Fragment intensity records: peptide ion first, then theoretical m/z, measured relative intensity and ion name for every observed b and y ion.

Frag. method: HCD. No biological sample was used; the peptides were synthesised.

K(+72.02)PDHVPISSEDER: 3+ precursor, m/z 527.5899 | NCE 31
m_z 175.119 intensity 20 ann y1
m_z 275.635 intensity 8 ann b4^2
m_z 298.176 intensity 9 ann b2
m_z 304.162 intensity 38 ann y2
m_z 325.169 intensity 26 ann b5^2
m_z 361.651 intensity 3 ann y6^2
m_z 373.695 intensity 29 ann b6^2
m_z 413.203 intensity 5 ann b3
m_z 419.188 intensity 7 ann y3
m_z 430.237 intensity 4 ann b7^2
m_z 466.720 intensity 22 ann y8^2
m_z 473.753 intensity 3 ann b8^2
m_z 516.254 intensity 1 ann y9^2
m_z 517.269 intensity 2 ann b9^2
m_z 548.231 intensity 9 ann y4
m_z 550.262 intensity 44 ann b4
m_z 635.263 intensity 26 ann y5
m_z 642.297 intensity 1 ann y11^2
m_z 649.330 intensity 69 ann b5
m_z 690.823 intensity 3 ann y12^2
m_z 722.295 intensity 100 ann y6
m_z 746.383 intensity 4 ann b6
m_z 835.379 intensity 19 ann y7
m_z 859.467 intensity 4 ann b7
m_z 932.432 intensity 38 ann y8
m_z 946.499 intensity 1 ann b8
m_z 1031.500 intensity 2 ann y9

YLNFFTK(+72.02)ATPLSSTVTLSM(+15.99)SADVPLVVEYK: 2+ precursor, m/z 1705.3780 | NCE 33
m_z 310.176 intensity 19 ann y2
m_z 439.219 intensity 24 ann y3
m_z 538.287 intensity 22 ann y4
m_z 847.492 intensity 100 ann y7
m_z 946.561 intensity 25 ann y8

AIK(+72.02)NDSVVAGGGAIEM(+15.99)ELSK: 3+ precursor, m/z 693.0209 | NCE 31
m_z 147.113 intensity 18 ann y1
m_z 185.128 intensity 7 ann b2
m_z 234.145 intensity 4 ann y2
m_z 312.157 intensity 3 ann y5^2
m_z 347.229 intensity 5 ann y3
m_z 351.177 intensity 2 ann b6^2
m_z 385.245 intensity 11 ann b3
m_z 450.245 intensity 12 ann b8^2
m_z 476.271 intensity 6 ann y4
m_z 485.764 intensity 1 ann b9^2
m_z 497.250 intensity 2 ann y9^2
m_z 514.275 intensity 2 ann b10^2
m_z 525.760 intensity 1 ann y10^2
m_z 542.785 intensity 6 ann b11^2
m_z 554.271 intensity 7 ann y11^2
m_z 571.296 intensity 2 ann b12^2
m_z 614.314 intensity 13 ann b5
m_z 623.307 intensity 3 ann y5
m_z 663.357 intensity 1 ann b14^2
m_z 701.346 intensity 3 ann b6
m_z 732.374 intensity 1 ann y15^2
m_z 752.349 intensity 19 ann y6
m_z 800.415 intensity 14 ann b7
m_z 865.434 intensity 12 ann y7
m_z 899.483 intensity 1 ann b8
m_z 936.471 intensity 4 ann y8
m_z 970.520 intensity 3 ann b9
m_z 993.492 intensity 100 ann y9
m_z 1050.514 intensity 7 ann y10
m_z 1084.563 intensity 2 ann b11
m_z 1107.535 intensity 30 ann y11
m_z 1141.585 intensity 4 ann b12
m_z 1178.572 intensity 2 ann y12
m_z 1212.622 intensity 1 ann b13
m_z 1277.641 intensity 1 ann y13

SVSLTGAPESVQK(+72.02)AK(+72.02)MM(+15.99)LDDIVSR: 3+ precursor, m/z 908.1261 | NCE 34
m_z 175.119 intensity 100 ann y1
m_z 187.108 intensity 44 ann b2
m_z 262.151 intensity 64 ann y2
m_z 274.140 intensity 47 ann b3
m_z 361.219 intensity 47 ann y3
m_z 474.303 intensity 55 ann y4
m_z 589.330 intensity 61 ann y5
m_z 704.357 intensity 63 ann y6
m_z 817.441 intensity 45 ann y7
m_z 964.477 intensity 48 ann y8
m_z 1054.024 intensity 32 ann y17^2
m_z 1095.517 intensity 78 ann y9
m_z 1295.633 intensity 36 ann y10